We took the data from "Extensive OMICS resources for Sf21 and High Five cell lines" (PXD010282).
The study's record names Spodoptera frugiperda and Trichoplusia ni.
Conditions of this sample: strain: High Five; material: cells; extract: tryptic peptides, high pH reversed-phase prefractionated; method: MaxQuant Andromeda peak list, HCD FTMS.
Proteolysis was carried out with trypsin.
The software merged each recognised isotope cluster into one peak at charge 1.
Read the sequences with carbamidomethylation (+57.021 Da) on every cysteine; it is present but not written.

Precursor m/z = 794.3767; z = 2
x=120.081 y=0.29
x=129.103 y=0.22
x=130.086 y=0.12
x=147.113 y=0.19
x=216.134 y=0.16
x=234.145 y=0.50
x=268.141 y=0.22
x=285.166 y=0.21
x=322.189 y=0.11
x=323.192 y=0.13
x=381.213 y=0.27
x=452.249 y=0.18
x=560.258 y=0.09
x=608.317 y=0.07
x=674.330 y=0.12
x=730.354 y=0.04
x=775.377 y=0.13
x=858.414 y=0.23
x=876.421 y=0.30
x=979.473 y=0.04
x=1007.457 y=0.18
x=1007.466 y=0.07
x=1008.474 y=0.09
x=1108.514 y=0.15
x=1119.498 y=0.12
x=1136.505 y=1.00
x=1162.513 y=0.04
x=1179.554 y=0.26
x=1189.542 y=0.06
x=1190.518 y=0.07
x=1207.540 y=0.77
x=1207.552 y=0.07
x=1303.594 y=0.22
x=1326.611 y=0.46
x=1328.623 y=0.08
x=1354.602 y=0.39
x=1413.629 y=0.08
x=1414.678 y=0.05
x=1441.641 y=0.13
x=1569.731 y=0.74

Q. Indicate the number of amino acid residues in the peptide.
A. It contains 13 residues.

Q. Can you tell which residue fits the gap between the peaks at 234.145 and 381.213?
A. The residue mass of phenylalanine (F) is 147.068, which matches the gap of 147.068.

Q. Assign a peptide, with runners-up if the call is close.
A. QRPYETTMEAFSK
Match probability: 99%

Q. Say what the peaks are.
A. 147.113 y1; 234.145 y2; 381.213 y3; 452.249 y4; 1303.594 y11; 730.354 y12++; 285.166 b2; 674.330 b5; 775.377 b6; 876.421 b7; 1007.466 b8; 1136.505 b9; 1207.540 b10; 1354.602 b11; 1441.641 b12; 129.103 y1-H2O; 130.086 y1-NH3; 216.134 y2-H2O; 268.141 b2-NH3; 858.414 b7-H2O; 1119.498 b9-NH3; 1189.542 b10-H2O; 1190.518 b10-NH3; 979.473 a8; 1108.514 a9; 1179.554 a10; 1326.611 a11; 120.081 Imm-F; 1008.474 b8 M+1

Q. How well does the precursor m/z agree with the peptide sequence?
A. The computed m/z is 794.3772; the error is therefore -0.7 ppm.

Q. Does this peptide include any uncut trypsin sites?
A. The peptide contains none.

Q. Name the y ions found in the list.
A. y1, y2, y3, y4, y11 and y12.

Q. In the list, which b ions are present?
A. b2, b5, b6, b7, b8, b9, b10, b11 and b12.